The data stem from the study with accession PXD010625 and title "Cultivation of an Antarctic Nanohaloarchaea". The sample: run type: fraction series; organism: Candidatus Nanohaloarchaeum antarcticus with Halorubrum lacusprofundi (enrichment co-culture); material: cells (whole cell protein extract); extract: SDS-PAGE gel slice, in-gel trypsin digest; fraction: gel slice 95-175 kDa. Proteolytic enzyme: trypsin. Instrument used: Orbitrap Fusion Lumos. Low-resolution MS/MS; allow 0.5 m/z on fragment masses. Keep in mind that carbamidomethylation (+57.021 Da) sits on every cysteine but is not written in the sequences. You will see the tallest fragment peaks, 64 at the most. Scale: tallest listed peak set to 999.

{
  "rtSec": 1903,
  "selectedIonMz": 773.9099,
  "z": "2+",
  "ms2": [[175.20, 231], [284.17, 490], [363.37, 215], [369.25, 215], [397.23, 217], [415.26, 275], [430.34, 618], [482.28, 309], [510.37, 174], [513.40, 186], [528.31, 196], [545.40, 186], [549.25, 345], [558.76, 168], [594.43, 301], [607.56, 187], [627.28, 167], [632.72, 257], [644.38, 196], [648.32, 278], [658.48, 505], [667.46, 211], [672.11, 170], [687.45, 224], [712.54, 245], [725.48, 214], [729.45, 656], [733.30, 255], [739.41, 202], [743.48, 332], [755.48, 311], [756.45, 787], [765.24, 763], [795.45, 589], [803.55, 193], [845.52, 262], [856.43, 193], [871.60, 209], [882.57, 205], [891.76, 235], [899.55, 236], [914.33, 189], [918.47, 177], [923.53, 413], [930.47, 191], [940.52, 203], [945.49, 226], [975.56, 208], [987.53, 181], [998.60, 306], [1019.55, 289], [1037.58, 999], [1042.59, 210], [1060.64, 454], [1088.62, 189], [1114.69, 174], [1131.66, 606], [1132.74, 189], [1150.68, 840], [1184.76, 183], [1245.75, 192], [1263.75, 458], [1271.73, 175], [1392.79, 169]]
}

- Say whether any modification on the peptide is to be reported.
  No reportable modification.

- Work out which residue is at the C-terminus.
  Residue: lysine (K).

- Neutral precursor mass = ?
  1545.805 Da, the result of (m/z minus 1.00728) times 2.

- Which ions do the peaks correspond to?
  363.37 y3 +SEK, 549.25 y5 +GE, 648.32 y6 +V, 795.45 y7 +F, 923.53 y8 +K, 1037.58 y9 +N, 1150.68 y10 +L, 1263.75 y11 +L, 1392.79 y12 +E, 284.17 b3 +GPE, 397.23 b4 +L, 510.37 b5 +L, 899.55 b8 +NKF, 998.60 b9 +V, 528.31 b10++ +G, 1184.76 b11 +E, 1271.73 b12 +S, 1019.55 y9-H2O, 1245.75 y11-H2O, 882.57 b8-NH3, 369.25 a4, 765.24 prec-H2O++

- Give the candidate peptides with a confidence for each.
  GPELLNKFVGESEK (very high, 99%)

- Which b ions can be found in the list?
  b3, b4, b5, b8, b9, b10, b11 and b12.

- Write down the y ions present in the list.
  y3, y5, y6, y7, y8, y9, y10, y11 and y12.